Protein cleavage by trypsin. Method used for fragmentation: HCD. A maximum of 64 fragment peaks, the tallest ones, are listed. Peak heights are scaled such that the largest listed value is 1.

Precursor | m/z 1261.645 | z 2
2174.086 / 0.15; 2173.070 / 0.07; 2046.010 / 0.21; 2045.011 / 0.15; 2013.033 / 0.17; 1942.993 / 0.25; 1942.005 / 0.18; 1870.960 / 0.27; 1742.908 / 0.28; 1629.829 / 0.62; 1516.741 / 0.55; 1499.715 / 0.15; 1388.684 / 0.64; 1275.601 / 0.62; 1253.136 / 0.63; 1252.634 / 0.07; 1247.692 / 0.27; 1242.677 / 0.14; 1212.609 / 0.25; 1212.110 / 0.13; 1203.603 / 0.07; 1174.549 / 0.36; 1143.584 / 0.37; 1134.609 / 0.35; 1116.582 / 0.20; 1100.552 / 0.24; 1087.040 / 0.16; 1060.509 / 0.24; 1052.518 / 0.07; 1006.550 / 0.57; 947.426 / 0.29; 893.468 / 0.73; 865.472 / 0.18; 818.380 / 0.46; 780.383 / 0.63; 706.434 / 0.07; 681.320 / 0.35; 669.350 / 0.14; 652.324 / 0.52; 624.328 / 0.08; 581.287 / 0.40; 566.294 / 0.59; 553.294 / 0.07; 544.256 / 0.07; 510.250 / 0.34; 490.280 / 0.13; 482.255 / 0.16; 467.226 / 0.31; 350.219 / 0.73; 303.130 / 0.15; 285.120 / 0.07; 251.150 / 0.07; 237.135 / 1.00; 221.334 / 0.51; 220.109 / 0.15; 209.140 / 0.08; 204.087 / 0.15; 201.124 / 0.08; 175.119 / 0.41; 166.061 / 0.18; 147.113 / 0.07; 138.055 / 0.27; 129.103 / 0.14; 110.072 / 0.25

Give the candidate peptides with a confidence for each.
VHLC(+57.02)AAQLLQLTNLEHDVYER
Confidence: very high

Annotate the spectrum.
y1 = 175.119, y3 = 467.226, y4 = 566.294, y5 = 681.320, y6 = 818.380, y7 = 947.426, y8 = 1060.509, y9 = 1174.549, y10 = 1275.601, y11 = 1388.684, y12 = 1516.741, y13 = 1629.829, y14 = 1742.908, y15 = 1870.960, y16 = 1942.005, y17 = 2013.033, y18 = 2173.070, y18++ = 1087.040, y19++ = 1143.584, y20++ = 1212.110, b2 = 237.135, b3 = 350.219, b4 = 510.250, b5 = 581.287, b6 = 652.324, b7 = 780.383, b8 = 893.468, b9 = 1006.550, b10 = 1134.609, b11 = 1247.692, y12-NH3 = 1499.715, y20-NH3++ = 1203.603, a2 = 209.140, a4 = 482.255, a5 = 553.294, a6 = 624.328, a8 = 865.472, precursor-H2O++ = 1252.634, precursor-NH3++ = 1253.136, internal-HL = 251.150, Imm-H = 110.072, y20++ isotope = 1212.609, y16 isotope = 1942.993, y18 isotope = 2174.086

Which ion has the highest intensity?
m/z 237.135 is b2: the first 2 residues (VH), charge 1+.